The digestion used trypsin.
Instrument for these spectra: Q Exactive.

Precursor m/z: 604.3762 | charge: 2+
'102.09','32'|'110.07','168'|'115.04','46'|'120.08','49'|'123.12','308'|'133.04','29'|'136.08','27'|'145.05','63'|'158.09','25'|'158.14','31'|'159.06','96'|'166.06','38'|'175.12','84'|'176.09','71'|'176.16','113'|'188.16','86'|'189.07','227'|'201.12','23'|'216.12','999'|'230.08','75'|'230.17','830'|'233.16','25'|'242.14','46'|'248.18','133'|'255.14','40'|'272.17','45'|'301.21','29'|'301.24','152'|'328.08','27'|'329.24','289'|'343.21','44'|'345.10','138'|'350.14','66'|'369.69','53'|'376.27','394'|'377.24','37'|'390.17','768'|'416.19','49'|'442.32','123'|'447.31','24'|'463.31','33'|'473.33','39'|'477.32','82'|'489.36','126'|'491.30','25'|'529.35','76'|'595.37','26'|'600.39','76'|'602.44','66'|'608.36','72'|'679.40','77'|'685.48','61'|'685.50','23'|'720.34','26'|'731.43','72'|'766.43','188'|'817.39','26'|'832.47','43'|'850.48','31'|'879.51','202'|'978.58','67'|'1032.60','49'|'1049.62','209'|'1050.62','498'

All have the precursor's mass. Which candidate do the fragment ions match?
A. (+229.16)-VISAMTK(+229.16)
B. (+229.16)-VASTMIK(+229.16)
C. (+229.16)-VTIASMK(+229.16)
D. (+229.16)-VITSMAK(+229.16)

The answer is A, (+229.16)-VISAMTK(+229.16). The number of matched b and y ions is 12 for A, 5 for B, 4 for C and 7 for D.

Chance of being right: 99%
Assignments: whole tag (230.17) | a1 (301.24) | b1 (329.24) | y1 (376.27) | b2 (442.32) | y2 (477.32) | b3 (529.35) | precursor-18^2 (595.37) | b4 (600.39) | y3 (608.36) | y4 (679.40) | b5 (731.43) | y5 (766.43) | b6 (832.47) | y6 (879.51)